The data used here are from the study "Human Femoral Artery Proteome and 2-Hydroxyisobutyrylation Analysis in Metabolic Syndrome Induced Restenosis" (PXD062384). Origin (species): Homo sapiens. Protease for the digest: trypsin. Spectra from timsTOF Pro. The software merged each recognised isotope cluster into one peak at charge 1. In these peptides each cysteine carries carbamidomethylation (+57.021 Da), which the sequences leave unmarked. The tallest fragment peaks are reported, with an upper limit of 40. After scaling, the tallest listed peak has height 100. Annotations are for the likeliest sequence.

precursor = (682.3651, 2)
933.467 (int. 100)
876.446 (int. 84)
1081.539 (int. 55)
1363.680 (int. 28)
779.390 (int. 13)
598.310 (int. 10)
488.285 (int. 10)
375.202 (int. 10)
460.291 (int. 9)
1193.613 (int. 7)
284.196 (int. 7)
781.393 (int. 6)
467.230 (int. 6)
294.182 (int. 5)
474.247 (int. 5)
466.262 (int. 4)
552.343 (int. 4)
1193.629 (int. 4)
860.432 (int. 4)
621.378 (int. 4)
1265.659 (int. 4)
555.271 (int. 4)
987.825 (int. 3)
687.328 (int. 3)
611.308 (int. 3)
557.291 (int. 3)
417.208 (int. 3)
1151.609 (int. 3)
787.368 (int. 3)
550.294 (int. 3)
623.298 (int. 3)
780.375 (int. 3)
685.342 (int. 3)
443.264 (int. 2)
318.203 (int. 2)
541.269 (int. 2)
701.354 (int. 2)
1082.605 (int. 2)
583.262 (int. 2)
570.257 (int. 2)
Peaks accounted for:
* 294.182 = y2
* 779.390 = y6
* 876.446 = y7
* 933.467 = y8
* 467.230 = y8++
* 1193.613 = y10
* 284.196 = b3
* 488.285 = b5
* 460.291 = a5
Matches:
  VAIFGPPWMAFK - firm
Modified residues: none
Chemical formula: C69H98N14O13S
Theoretical neutral mass: 1362.7159 Da
Explained intensity: 56%
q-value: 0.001
Source protein: Cell surface glycoprotein MUC18 (MCAM, P43121)
Location: 425-436
Measured neutral mass: 1362.716 Da
Cleavage: one end was not made by the enzyme